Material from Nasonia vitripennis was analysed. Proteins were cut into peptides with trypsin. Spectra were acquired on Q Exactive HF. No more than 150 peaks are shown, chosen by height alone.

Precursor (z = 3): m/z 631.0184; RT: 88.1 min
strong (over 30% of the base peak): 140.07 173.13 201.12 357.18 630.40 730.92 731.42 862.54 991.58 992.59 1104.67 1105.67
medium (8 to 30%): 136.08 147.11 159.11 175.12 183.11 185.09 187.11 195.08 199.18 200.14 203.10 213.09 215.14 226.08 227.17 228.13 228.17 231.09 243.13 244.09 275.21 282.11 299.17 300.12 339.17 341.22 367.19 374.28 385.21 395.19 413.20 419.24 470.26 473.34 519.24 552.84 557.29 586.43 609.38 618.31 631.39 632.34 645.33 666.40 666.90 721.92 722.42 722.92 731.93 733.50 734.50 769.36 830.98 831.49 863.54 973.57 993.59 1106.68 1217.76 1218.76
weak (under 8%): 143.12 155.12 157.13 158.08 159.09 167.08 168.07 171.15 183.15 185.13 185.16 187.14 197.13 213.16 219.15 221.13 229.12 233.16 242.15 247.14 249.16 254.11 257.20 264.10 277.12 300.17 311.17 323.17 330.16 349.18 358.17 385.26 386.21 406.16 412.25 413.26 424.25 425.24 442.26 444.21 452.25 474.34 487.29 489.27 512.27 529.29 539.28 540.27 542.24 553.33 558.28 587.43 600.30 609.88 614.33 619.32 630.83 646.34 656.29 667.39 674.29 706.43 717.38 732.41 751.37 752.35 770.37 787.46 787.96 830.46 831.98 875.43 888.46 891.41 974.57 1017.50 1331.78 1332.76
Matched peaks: 147.11 (y1), 275.21 (y2), 374.28 (y3), 473.34 (y4), 586.43 (y5), 733.50 (y6), 862.54 (y7), 991.58 (y8), 1104.67 (y9), 552.84 (y9(2+)), 1217.76 (y10), 609.38 (y10(2+)), 1331.78 (y11), 666.40 (y11(2+)), 730.92 (y12(2+)), 787.46 (y13(2+)), 830.98 (y14(2+)), 231.09 (b2), 674.29 (b6), 257.20 (y2-18), 973.57 (y8-18), 487.29 (y8-18(2+)), 721.92 (y12-18(2+)), 722.42 (y12-17(2+)), 213.09 (b2-18), 300.12 (b3-18), 413.20 (b4-18), 542.24 (b5-18), 656.29 (b6-18), 769.36 (b7-18), 203.10 (a2), 173.13 (int. SL-28), 183.11 (int. SL-18), 185.16 (int. IV-28), 199.18 (int. LI-28), 200.14 (int. NL-28), 201.12 (int. SL), 213.16 (int. IV), 215.14 (int. LE-28), 226.08 (int. EN-18), 227.17 (int. LI), 228.13 (int. NL), 228.17 (int. VK), 243.13 (int. LE), 244.09 (int. EN), 277.12 (int. EF), 339.17 (int. LEN-18), 341.22 (int. NLI), 357.18 (int. LEN), 406.16 (int. EEF), 444.21 (int. SLEN), 470.26 (int. LENL), 489.27 (int. EFIV), 519.24 (int. IEEF), 474.34 (y4 iso1), 553.33 (y9(2+) iso1), 587.43 (y5 iso1), 666.90 (y11(2+) iso1), 722.92 (y12-17(2+) iso1), 731.42 (y12(2+) iso1), 731.93 (y12(2+) iso2), 734.50 (y6 iso1), 770.37 (b7-18 iso1), 787.96 (y13(2+) iso1), 863.54 (y7 iso1), 992.59 (y8 iso1), 993.59 (y8 iso2), 1105.67 (y9 iso1), 1106.68 (y9 iso2), 1218.76 (y10 iso1)
Leading candidate: ETSLENLIEEFIVVKK (secure, 99%)
Chemical formula: C86H143N19O28
Calculated monoisotopic mass: 1890.0350 Da
Mass error: -0.9 ppm
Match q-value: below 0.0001
Measured neutral mass: 1890.033 Da